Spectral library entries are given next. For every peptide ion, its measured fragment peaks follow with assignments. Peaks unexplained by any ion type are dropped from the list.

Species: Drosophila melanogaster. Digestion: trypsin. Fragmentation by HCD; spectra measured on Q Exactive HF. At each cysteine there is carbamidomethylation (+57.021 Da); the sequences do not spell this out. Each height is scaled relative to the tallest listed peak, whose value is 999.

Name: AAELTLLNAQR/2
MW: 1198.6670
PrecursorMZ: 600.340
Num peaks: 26
84.045 138 immonium E-H2O
86.097 555 immonium L/I
102.056 211 immonium E
115.087 427 a2
143.082 691 b2
173.092 62 internal AE-CO
175.120 316 y1
187.144 82 internal LT-CO
197.129 124 internal LT-H2O
201.087 95 internal AE
215.139 227 internal LT
225.123 71 internal EL-H2O
243.133 138 internal EL
244.129 89 a3
272.125 468 b3
286.149 42 y2-NH3
341.219 95 internal LLN
357.217 58 a4
374.214 106 y3
385.210 66 b4
468.249 141 b5-H2O
488.258 448 y4
584.317 41 y5-NH3
714.427 585 y6
815.475 999 y7
928.560 301 y8
Certainty: firm, 99%

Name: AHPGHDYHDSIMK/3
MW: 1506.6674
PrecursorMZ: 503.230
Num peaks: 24
104.053 28 immonium M
110.072 507 immonium H
129.102 261 y1-H2O
130.086 226 y1-NH3
136.076 37 immonium Y
147.113 311 y1
181.108 382 a2
209.104 999 b2
253.094 68 internal HD
278.154 202 y2
292.139 25 internal HPG
365.682 64 y6++
407.168 160 internal PGHD
447.216 29 y7++
478.270 88 y4
573.255 107 y9++
593.293 71 y5
601.766 70 y10++
615.270 36 b6
650.295 202 y11++
707.291 32 internal PGHDYH
730.356 87 y6
893.411 90 y7
1008.449 118 y8
Certainty: firm, 99%

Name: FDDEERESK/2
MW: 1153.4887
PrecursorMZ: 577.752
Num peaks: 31
84.045 25 immonium E-H2O
84.082 121 immonium K-NH3
102.056 13 immonium E
120.081 999 immonium F
129.103 123 y1-H2O
130.087 61 y1-NH3
147.113 130 y1
216.137 34 y2-H2O
234.145 159 y2
235.107 178 a2
245.078 26 internal DE
263.103 128 b2
378.130 73 b3
380.186 25 y6-H2O++
389.190 38 y6++
446.704 137 y7++
504.219 94 y8++
519.292 57 y4
568.750 36 precursor-H2O++
630.317 26 y5-H2O
648.333 106 y5
759.363 36 y6-H2O
777.375 114 y6
792.312 25 b6
874.388 45 y7-H2O
875.379 46 y7-NH3
892.401 264 y7
921.356 65 b7
989.416 39 y8-H2O
990.405 38 y8-NH3
1007.429 198 y8
Certainty: firm, 99%

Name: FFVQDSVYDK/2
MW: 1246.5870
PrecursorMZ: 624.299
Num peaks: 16
101.071 30 immonium Q
120.081 999 immonium F
129.102 119 y1-H2O
130.087 97 y1-NH3
136.075 104 immonium Y
147.113 165 y1
228.134 33 internal VQ
262.140 41 y2
267.149 580 a2
295.145 266 b2
425.203 158 y3
611.304 56 y5
726.331 124 y6
837.362 127 y7-NH3
854.391 126 y7
953.464 276 y8
Certainty: firm, 99%